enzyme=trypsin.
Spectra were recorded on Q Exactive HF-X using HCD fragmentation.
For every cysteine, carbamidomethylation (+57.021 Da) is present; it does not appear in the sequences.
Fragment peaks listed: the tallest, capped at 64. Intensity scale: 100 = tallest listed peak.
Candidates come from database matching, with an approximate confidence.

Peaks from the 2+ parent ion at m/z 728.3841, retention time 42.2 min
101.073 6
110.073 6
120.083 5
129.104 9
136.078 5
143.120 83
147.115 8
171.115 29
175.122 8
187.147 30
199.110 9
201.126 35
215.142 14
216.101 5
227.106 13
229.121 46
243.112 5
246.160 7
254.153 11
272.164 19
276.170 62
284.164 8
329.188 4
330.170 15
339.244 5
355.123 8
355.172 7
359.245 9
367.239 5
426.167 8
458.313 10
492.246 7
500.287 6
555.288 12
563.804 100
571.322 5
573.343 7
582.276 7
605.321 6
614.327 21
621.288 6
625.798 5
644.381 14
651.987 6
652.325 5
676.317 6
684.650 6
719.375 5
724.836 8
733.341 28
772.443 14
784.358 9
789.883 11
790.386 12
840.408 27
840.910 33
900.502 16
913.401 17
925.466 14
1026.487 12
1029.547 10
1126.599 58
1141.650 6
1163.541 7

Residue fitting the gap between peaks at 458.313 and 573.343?
The gap equals 115.030 and corresponds to aspartate (D), which has a residue mass of 115.027.

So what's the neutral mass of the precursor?
1454.754 Da [(m/z − 1.00728) × 2].

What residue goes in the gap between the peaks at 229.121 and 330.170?
The gap comes to 101.049. The residue that fits is threonine (T), residue mass 101.048.

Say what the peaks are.
- imm Q, 101.073
- y1, 175.122
- a2, 201.126
- b2, 229.121
- y2, 246.160
- b3, 330.170
- y3, 359.245
- y4, 458.313
- y10-17^2, 555.288
- y10^2, 563.804
- y5, 573.343
- y11-18^2, 605.321
- y11^2, 614.327
- y6, 644.381
- precursor-18^2, 719.375
- y7, 772.443
- y8, 900.502
- y9, 1029.547
- y10, 1126.599

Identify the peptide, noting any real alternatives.
  DLTPEQQADVIAR, probability 99%

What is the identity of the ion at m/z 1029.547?
m/z 1029.547 is due to y9, that is, the last 9 residues (EQQADVIAR), charge 1+.

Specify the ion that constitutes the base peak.
m/z 563.804 is y10^2: the last 10 residues (PEQQADVIAR), charge 2+.

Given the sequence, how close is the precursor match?
The theoretical value, m/z 728.3755, yields a relative error of +11.8 ppm.